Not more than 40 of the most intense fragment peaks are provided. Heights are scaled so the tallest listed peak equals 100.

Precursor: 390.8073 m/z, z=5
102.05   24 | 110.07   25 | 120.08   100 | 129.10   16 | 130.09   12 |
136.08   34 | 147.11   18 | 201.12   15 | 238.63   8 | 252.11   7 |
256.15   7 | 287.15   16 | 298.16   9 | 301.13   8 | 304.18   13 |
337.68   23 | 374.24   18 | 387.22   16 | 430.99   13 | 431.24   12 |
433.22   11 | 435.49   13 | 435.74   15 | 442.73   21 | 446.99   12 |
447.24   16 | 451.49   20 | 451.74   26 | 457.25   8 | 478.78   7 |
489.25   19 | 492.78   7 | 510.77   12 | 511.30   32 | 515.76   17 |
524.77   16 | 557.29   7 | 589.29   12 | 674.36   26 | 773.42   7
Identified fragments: y1 at 147.11, y3 at 374.24, y4 at 511.30, y4++ at 256.15, y5 at 674.36, y5++ at 337.68, y6 at 773.42, y6++ at 387.22, y7++ at 451.74, y9++ at 515.76, b2 at 304.18, b3 at 433.22, b8++ at 489.25, b9++ at 524.77, b10++ at 589.29, y1-H2O at 129.10, y1-NH3 at 130.09, y7-H2O++ at 442.73, b2-NH3 at 287.15, int(HN) at 252.11, int(YH) at 301.13, imm(E) at 102.05, imm(H) at 110.07, imm(F) at 120.08, imm(Y) at 136.08
First choice: FREAM[+15.9949]RIGAEVYHNLK
Certainty: 0.99
Chemical formula: C86H136N26O24S | Calculated mass: 1948.9942 Da | Error: +3.1 ppm | Explained intensity: 75% | Source protein: Alpha-enolase (ENO1, P06733) | Protein's organism: Homo sapiens | Residues whose order the peaks leave open: F1-R2, A4-I7, N14-L15

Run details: Material from Homo sapiens was analysed. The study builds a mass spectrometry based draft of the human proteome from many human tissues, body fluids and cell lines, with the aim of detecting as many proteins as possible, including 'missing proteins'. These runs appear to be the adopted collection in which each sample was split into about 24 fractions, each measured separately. The data were collected using HCD fragmentation.